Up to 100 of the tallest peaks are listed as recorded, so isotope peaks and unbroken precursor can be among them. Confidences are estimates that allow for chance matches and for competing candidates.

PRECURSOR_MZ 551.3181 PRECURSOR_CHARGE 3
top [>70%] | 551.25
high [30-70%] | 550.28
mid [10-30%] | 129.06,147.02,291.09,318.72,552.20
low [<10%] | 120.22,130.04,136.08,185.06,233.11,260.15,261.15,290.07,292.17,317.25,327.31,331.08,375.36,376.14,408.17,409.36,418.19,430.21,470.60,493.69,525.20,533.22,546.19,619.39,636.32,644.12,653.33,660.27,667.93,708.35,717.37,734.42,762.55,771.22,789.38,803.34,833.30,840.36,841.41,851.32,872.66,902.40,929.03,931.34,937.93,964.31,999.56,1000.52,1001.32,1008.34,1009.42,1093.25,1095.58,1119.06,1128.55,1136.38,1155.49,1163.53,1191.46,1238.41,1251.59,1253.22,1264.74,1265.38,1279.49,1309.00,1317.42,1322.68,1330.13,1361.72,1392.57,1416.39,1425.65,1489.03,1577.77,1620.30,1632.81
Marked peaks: 129.06 y_1-18 | 147.02 y_1 | 762.55 y_14^2 | 327.31 b_6^2 | 789.38 y_7 | 260.15 y_2 | 660.27 y_6 | 653.33 b_6 | 408.17 b_11^3 | 999.56 y_9 | 430.21 y_4 | 317.25 y_3 | 636.32 b_6-17 | 1000.52 y_9+i | 902.40 y_8 | 1392.57 b_13
Call: KGPRVDPLETELGIK (99%)
Calculated monoisotopic mass: 1650.9305 Da | Mass error: +1.2 ppm | Explained intensity: 22% | Bonds covered: 9 of 14 | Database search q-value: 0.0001 | Protein match: Ubiquitin-protein ligase E3A (ube3a.S, Q7ZTL9) | Precursor neutral mass: 1650.932 Da | Order not fixed by the main ion series: G2-D6, T10-E11

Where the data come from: The material is from Xenopus laevis. The protease used was trypsin. Setup: Orbitrap Fusion, HCD. MS2 resolution: low (0.5 m/z tolerance).